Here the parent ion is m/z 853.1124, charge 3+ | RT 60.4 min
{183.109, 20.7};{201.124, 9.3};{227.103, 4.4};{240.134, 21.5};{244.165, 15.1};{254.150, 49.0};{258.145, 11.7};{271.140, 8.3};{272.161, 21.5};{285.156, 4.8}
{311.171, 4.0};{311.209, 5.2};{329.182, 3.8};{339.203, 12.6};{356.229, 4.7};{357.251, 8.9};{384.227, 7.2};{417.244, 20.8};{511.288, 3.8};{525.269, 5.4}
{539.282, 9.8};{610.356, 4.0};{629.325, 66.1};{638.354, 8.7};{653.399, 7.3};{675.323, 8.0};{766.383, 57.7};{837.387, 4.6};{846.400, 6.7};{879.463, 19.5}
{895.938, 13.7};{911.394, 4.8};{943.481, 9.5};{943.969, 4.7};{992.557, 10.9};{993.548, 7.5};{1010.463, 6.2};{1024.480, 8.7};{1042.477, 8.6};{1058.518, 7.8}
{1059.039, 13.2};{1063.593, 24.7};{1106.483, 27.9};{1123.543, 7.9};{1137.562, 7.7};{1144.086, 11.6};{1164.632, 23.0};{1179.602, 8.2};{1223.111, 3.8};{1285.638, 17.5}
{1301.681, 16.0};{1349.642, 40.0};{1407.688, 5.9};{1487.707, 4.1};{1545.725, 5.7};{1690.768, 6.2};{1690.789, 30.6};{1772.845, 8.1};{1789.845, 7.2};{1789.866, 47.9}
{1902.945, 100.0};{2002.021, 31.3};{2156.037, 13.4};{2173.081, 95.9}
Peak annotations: {"y3 +LER": 417.244, "y5 +PD": 629.325, "y6 +H": 766.383, "y7 +I": 879.463, "y8 +L": 992.557, "y9 +A": 1063.593, "y10 +T": 1164.632, "y11 +H": 1301.681, "y14 +C(cam)ND": 1690.789, "y15 +V": 1789.866, "y16 +I": 1902.945, "y17 +V": 2002.021, "y18^2+ +N": 1058.518, "y19 +G": 2173.081, "b2 +LS": 201.124, "b3 +A": 272.161, "y14-17^2+": 837.387, "y15-17": 1772.845, "y19-17": 2156.037, "b2-18": 183.109, "b3-18": 254.150, "b6-17": 539.282, "b7-17": 638.354, "a3": 244.165, "int GNV": 271.140, "int LGN": 285.156, "int SALG": 329.182, "int LGNV": 384.227}
Top hit: LSALGNVIVC(cam)NDHTALIHPDLER
Confidence: 99%
Modified residues: carbamidomethylation on C10; Theoretical neutral mass: 2556.3119 Da; Mass error: +1.4 ppm; Matched intensity: 69%; Backbone bonds with an ion: 16 of 22; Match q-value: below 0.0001; From protein: Eukaryotic translation initiation factor 6 (spd3, A0A8S8ZJT0); Observed mass: 2556.315 Da; Stretches of unproven order: L1-S2, C10-D12, P19-D20, L21-R23
Likely interfering peptide: AVSVPELTQQM(ox)FDPK, charge 2, m/z 853.43; its peaks: b3 258.145, y8 1010.463, y9 1123.543, y11 1349.642

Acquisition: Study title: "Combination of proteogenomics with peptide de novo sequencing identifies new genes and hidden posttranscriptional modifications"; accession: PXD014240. The analysed material came from Sordaria macrospora. The protein sample was treated with trypsin for digestion.